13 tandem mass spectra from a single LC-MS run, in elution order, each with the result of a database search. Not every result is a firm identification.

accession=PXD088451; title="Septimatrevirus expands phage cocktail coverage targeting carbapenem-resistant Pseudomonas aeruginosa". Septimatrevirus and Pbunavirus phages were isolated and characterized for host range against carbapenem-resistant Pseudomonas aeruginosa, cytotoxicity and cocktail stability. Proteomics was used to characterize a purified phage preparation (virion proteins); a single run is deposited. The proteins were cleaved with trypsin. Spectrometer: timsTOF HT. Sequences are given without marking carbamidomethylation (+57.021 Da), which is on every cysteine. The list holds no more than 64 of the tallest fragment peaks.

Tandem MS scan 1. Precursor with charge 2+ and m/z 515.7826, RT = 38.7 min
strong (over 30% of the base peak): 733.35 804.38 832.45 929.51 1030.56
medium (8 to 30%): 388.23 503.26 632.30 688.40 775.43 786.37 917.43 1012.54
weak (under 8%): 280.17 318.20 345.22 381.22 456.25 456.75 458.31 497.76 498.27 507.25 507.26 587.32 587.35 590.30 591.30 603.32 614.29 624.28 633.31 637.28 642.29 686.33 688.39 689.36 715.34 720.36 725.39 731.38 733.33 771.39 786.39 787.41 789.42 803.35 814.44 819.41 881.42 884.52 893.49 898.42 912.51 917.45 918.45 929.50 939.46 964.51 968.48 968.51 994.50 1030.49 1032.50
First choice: TPGSTELAVR, 99%
Assignments:
345.22: y3
456.25: y9-18^2+
456.75: y9-17^2+
458.31: y4
507.26: precursor-17^2+
587.35: y5
686.33: b7
688.40: y6
775.43: y7
814.44: y8-18
832.45: y8
929.51: y9
1030.56: precursor

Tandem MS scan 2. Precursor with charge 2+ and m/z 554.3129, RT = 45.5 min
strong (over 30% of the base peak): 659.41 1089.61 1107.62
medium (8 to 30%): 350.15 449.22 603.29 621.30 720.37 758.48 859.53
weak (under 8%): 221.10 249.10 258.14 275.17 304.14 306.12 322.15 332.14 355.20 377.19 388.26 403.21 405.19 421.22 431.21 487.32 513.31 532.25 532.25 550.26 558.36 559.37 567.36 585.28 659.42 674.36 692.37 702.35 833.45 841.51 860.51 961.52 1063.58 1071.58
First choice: [-17.0265]-QHTVTAVLQK, 99%
Assignments:
221.10: a2
249.10: b2
258.14: y2-17
275.17: y2
322.15: a3
332.14: b3-18
350.15: b3
388.26: y3
421.22: a4
431.21: b4-18
449.22: b4
487.32: y4
532.25: b5-18
550.26: b5
558.36: y5
603.29: b6-18
621.30: b6
659.41: y6
692.37: a7
702.35: b7-18
720.37: b7
758.48: y7
833.45: b8
841.51: y8-18
859.53: y8
961.52: b9
1107.62: precursor

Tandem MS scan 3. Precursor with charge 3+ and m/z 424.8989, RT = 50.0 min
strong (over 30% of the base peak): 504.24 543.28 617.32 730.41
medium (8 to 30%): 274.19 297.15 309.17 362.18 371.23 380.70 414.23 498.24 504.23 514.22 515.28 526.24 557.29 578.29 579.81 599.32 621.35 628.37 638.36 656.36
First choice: GKEVELIDDVR, 99%
Assignments:
274.19: y2
297.15: b3-18
309.17: y5^2+
414.23: b4
504.24: y4
515.28: a5
526.24: b5-17
543.28: b5
599.32: y5-18
617.32: y5
628.37: a6
638.36: b6-18
656.36: b6
730.41: y6

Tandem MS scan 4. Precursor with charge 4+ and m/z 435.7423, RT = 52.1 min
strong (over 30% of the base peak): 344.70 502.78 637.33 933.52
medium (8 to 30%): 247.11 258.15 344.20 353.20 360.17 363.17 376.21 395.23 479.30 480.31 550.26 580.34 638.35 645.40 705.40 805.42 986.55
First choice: KAGHLPTLDAVAQYQK, 90%
Assignments:
258.15: y2-17
344.20: b7-18^2+
353.20: b7^2+
363.17: int(AQY)
376.21: b4-18
502.78: b10^2+
637.33: y5
705.40: b7
933.52: b9
986.55: b10-18

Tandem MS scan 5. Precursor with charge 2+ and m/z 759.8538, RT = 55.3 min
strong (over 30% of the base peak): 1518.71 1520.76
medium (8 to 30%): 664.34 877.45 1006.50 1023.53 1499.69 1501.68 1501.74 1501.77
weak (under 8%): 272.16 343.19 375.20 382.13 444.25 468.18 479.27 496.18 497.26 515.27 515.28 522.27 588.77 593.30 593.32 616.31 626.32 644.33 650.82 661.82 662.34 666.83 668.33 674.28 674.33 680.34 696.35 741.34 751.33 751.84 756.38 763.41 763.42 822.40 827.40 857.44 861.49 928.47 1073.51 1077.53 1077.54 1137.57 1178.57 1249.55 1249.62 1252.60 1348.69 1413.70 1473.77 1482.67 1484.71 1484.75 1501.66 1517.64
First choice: EHDNPVFDYVQR, 90%
Assignments:
382.13: b3
468.18: a4
496.18: b4
674.28: b6-18
680.34: y5
751.33: precursor-17^2+
751.84: precursor-17^2+ 13C
827.40: y6
1006.50: y8-17
1023.53: y8
1137.57: y9
1252.60: y10

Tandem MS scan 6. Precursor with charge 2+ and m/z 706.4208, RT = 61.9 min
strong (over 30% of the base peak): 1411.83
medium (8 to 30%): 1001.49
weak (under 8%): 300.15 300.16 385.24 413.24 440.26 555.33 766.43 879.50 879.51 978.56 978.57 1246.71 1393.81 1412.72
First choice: RADLVPNLVSTVK, 90%
Assignments:
440.26: b8^2+
555.33: b5
766.43: b7
879.50: b8
978.57: b9
1411.83: precursor

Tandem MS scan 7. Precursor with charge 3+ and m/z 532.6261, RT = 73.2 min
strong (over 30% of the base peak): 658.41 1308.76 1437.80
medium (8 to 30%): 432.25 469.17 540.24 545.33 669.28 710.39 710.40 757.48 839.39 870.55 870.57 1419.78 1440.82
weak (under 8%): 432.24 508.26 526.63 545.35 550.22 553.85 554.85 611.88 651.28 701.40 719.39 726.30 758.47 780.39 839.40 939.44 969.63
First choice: GTESDHVLVLIDGIK, 99%
Assignments:
432.25: y4
469.17: int(ESDH)
526.63: precursor-18^3+
545.33: y5
553.85: y10^2+
658.41: y6
710.39: y13-18^2+
719.39: y13^2+
726.30: b7
757.48: y7
839.39: b8
870.57: y8
969.63: y9
1308.76: y12
1419.78: y13-18
1437.80: y13

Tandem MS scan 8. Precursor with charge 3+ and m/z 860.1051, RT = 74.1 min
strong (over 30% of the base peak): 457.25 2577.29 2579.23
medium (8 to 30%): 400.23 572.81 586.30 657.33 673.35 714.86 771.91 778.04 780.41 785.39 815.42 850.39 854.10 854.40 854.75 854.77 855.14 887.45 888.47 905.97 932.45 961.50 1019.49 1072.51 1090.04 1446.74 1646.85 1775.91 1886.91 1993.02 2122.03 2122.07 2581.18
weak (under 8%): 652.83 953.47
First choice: SYSLLKPEQPMATLSFQAEGPQR, 99%
Assignments:
400.23: y3
457.25: y4
586.30: y5
652.83: y12^2+
657.33: y6
673.35: b12^2+
714.86: b13-18^2+
771.91: b14-17^2+
780.41: b14^2+
785.39: y7
815.42: b15-17^2+
854.10: precursor-18^3+
888.47: b16-18^2+
932.45: y8
961.50: b17^2+
1019.49: y9
1090.04: b20^2+
1446.74: b13
1646.85: b15
1775.91: b16-18
1886.91: y17
1993.02: b18
2122.07: b19

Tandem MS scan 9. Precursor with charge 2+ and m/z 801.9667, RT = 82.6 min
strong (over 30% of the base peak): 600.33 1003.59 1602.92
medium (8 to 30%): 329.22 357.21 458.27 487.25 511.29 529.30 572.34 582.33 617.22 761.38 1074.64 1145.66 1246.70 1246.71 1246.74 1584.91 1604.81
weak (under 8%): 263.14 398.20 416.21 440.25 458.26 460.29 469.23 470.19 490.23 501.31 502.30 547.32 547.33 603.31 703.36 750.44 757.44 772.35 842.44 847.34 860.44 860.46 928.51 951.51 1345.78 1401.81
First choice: LSGVTAAPVFISSVVR, 90%
Assignments:
329.22: a4
357.21: b4
440.25: b5-18
458.26: b5
460.29: y4
502.30: y9^2+
511.29: b6-18
529.30: b6
547.32: y5
572.34: a7
582.33: b7-18
600.33: b7
1003.59: y9
1074.64: y10
1145.66: y11
1246.71: y12
1345.78: y13
1602.92: precursor

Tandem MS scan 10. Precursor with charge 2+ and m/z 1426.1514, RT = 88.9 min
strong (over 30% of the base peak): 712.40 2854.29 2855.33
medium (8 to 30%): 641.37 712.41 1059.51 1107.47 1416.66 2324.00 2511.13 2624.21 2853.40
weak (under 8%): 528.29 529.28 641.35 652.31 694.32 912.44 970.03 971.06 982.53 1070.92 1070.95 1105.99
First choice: VELWIAPSSCTDSMSGAFSSYSAELR, 60%
Assignments:
528.29: b4
641.37: b5
694.32: y13-18^2+
712.40: b6
912.44: y8
1059.51: y9
1105.99: y21^2+
2324.00: y22

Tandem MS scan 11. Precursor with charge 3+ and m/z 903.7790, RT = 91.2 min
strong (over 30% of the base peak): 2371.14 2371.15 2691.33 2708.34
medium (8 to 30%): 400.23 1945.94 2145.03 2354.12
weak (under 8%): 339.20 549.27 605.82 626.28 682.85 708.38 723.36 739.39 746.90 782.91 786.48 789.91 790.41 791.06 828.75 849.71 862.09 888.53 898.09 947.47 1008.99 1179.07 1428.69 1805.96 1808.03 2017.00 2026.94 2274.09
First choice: QPLPEQAEAFVATLAEYQGEHPQR, 90%
Assignments:
339.20: b3
400.23: y3
626.28: int(PEQAEA)
723.36: y6
828.75: y22^3+
1008.99: y18^2+
1428.69: y12
1945.94: y17
2017.00: y18
2145.03: y19
2274.09: y20
2354.12: y21-17
2371.14: y21

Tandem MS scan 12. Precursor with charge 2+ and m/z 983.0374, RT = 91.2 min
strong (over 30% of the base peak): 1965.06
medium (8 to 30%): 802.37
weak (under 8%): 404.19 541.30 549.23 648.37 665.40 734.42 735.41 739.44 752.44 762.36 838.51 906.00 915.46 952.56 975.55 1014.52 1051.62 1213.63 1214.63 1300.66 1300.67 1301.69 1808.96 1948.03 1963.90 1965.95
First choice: VGPALNLSPQLINLMNDR, 90%
Assignments:
404.19: y3
648.37: b7-17
665.40: b7
734.42: b8-18
735.41: b8-17
752.44: b8
762.36: y6
1213.63: y10
1300.67: y11
1808.96: y16
1965.06: precursor
Looks chimeric with: ANILEVVVNVIPNTEGER (2+), giving b5 541.30, y7 802.37, b8 838.51, y8 915.46, y9 1014.52, b10 1051.62

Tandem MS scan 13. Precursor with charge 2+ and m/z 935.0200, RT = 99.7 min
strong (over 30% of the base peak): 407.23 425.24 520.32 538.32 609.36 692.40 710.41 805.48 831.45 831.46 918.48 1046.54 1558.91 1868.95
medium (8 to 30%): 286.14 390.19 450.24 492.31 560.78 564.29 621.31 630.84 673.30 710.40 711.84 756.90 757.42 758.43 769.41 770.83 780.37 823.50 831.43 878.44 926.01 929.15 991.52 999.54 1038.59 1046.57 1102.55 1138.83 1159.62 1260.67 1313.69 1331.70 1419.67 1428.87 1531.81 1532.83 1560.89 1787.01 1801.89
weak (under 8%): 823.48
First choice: [-17.0265]-QIISLATIQSPLGNQFR, 99%
Assignments:
407.23: b4-18
425.24: b4
450.24: y3
520.32: b5-18
538.32: b5
564.29: y4
609.36: b6
621.31: y5
630.84: y11^2+
692.40: b7-18
710.41: b7
757.42: y14-18^2+
805.48: b8-18
823.50: b8
831.45: y7
918.48: y8
926.01: precursor-18^2+
1038.59: b10
1046.54: y9
1159.62: y10
1260.67: y11
1313.69: y12-18
1331.70: y12
1531.81: y14
1532.83: y14 13C